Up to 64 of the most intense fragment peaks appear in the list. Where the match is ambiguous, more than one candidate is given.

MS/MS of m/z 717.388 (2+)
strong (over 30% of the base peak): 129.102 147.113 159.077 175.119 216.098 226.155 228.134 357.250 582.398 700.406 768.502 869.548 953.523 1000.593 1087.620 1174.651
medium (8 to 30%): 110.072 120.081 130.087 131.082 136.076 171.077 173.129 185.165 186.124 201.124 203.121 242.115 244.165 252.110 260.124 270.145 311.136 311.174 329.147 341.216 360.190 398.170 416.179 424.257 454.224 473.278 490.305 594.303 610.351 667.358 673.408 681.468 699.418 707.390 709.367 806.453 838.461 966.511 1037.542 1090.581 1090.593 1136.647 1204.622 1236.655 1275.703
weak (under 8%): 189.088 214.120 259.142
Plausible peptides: {"SATSSMTSVPKPLK": "almost certain, 99%"}
PTMs: none
Theoretical neutral mass: 1432.7596 Da
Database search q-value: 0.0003
From protein: 26S proteasome non-ATPase regulatory subunit 2 homolog (LOC100837709, I1HX57)
Position in protein: 83-96
Neutral mass: 1432.761 Da
Order taken from the database: S1-A2, P10-K11, P12-L13
Peak identities:
147.113 → y1+
357.250 → y3+
582.398 → y5+
681.468 → y6+
768.502 → y7+
869.548 → y8+
1000.593 → y9+
1087.620 → y10+
1174.651 → y11+
1275.703 → y12+
159.077 → b2+
260.124 → b3+
129.102 → y1-H2O+
130.087 → y1-NH3+
242.115 → b3-H2O+
329.147 → b4-H2O+
416.179 → b5-H2O+
131.082 → a2+

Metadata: Sampled organism(s): Brachypodium distachyon. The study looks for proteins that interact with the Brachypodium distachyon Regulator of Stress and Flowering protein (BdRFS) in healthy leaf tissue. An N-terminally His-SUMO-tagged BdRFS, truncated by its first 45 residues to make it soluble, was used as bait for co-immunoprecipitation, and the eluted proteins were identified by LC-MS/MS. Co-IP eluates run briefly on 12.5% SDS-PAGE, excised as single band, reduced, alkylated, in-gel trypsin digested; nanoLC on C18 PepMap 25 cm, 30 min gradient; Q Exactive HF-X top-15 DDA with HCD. Sample conditions: material: leaf; health: healthy; extract: co-immunoprecipitation eluate, in-gel trypsin digest. Proteins were subjected to digestion with trypsin. Fragments with a clear isotope pattern were recalculated as singly charged ions.